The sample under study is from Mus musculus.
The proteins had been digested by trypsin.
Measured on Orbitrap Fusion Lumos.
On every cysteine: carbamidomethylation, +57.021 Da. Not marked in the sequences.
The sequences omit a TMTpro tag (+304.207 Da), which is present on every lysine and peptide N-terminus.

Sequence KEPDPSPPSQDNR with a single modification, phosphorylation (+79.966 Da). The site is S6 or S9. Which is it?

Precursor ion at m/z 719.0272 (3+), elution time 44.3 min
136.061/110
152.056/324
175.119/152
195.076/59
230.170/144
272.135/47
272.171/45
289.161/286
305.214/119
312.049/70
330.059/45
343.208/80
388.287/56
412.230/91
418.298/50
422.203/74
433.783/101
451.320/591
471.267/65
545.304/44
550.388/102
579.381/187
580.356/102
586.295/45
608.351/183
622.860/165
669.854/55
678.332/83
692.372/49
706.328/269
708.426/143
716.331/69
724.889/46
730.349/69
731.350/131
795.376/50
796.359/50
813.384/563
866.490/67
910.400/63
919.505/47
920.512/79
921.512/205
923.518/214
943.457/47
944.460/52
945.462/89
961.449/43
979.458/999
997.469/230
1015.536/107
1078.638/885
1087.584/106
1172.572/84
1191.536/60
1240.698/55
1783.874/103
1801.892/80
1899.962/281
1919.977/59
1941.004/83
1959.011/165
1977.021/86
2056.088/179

Localized to S6: KEPDPS[+79.9663]PPSQDNR. The ions y(6) at 716.331 and y(7) at 813.384 fit S6 and not S9.

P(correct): 0.99
What each peak is: {"y(1)": 175.119, "y(2)-NH3": 272.135, "y(2)": 289.161, "intact tag": 305.214, "b(2)^2": 433.783, "b(6)-H3PO4^2": 622.860, "y(6)": 716.331, "y(7)-H2O": 795.376, "y(7)-NH3": 796.359, "y(7)": 813.384, "y(9)-H3PO4": 979.458, "b(4)": 1078.638, "y(11)-H3PO4": 1191.536}